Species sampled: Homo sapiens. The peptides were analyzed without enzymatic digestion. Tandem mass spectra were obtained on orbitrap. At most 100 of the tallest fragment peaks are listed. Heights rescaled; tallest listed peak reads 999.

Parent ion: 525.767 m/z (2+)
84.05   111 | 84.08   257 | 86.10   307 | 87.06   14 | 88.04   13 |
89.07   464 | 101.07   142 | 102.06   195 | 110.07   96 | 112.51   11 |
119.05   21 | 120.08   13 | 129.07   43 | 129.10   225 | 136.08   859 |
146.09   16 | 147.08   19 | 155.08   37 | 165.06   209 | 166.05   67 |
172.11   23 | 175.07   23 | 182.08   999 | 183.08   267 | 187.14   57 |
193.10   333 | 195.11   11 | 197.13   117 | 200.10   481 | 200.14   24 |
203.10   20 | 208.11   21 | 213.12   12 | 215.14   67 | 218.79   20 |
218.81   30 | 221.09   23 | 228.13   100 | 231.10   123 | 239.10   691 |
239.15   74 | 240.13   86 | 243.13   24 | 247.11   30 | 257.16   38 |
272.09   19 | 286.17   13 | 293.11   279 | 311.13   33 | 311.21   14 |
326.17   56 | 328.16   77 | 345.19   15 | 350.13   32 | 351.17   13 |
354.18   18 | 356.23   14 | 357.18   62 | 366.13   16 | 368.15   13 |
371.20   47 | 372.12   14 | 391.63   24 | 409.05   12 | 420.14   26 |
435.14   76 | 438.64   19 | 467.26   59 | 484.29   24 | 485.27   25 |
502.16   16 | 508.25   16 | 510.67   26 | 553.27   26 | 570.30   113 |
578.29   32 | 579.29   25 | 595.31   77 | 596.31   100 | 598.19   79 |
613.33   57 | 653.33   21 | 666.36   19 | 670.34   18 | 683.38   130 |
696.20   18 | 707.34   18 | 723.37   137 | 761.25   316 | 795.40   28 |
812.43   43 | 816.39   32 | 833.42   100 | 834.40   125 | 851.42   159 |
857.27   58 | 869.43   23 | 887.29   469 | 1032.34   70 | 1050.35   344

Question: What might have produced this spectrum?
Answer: AQQKNLEGY (prob. 0.99)

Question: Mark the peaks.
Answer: 84.05 is Imm-E-H2O; 84.08 is Imm-K-NH3; 86.10 is Imm-L/I; 87.06 is Imm-N; 101.07 is Imm-Q; 102.06 is Imm-E; 136.08 is Imm-Y; 172.11 is a2; 182.08 is y1; 183.08 is b2-NH3; 200.10 is b2; 200.14 is int(NL-CO); 215.14 is int(LE-CO); 221.09 is y2-H2O; 228.13 is int(NL); 239.10 is y2; 243.13 is int(LE); 257.16 is int(QK); 328.16 is b3; 350.13 is y3-H2O; 356.23 is int(KNL); 357.18 is int(NLE); 368.15 is y3; 371.20 is int(QKN); 484.29 is int(QKNL); 485.27 is int(KNLE); 553.27 is b5-NH3; 570.30 is b5; 666.36 is b6-NH3; 683.38 is b6; 723.37 is y6; 795.40 is b7-NH3; 812.43 is b7; 833.42 is y7-H2O; 834.40 is y7-NH3; 851.42 is y7

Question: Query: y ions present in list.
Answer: y1, y2, y3, y6 and y7.

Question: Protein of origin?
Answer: Septin-7 (SEPTIN7, Q16181), residues 22 to 30.

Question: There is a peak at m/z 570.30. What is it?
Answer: Assignment for m/z 570.30: b5, i.e. the first 5 residues (AQQKN), charge 1+.